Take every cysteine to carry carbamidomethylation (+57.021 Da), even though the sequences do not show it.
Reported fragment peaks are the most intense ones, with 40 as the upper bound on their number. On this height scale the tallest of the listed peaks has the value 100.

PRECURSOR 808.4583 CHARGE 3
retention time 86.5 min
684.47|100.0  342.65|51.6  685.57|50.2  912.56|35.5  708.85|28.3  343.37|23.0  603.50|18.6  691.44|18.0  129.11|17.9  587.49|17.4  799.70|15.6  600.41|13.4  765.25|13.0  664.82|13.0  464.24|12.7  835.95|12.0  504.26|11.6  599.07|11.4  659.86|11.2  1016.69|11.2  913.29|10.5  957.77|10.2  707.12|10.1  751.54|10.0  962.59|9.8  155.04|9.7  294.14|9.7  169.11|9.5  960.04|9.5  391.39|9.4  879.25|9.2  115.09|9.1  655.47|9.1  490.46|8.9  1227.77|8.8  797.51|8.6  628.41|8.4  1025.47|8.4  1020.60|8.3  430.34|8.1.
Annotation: 684.47 y6, 342.65 y6++, 685.57 y6 M+1, 912.56 y8, 603.50 b5, 587.49 y5, 664.82 b13++, 1016.69 b10, 391.39 b3, 655.47 b13-H2O++, 490.46 y4 or b4, 797.51 y7
Peptide: VKYVIGPDGSPLTIADLPPITTR (almost certain)
Modified residues: none | Organism: Methylorubrum extorquens

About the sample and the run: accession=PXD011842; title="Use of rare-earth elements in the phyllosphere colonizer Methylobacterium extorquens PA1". Taxon: Methylorubrum extorquens PA1. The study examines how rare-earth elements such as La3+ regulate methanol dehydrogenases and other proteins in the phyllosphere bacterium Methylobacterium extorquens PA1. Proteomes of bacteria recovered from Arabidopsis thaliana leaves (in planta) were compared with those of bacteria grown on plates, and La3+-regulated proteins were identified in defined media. Conditions of this sample: strain: PA1; material: bacterial cells. The protease used was trypsin. Mass spectrometer Orbitrap Fusion, fragmentation HCD. Low-resolution MS/MS; allow 0.5 m/z on fragment masses.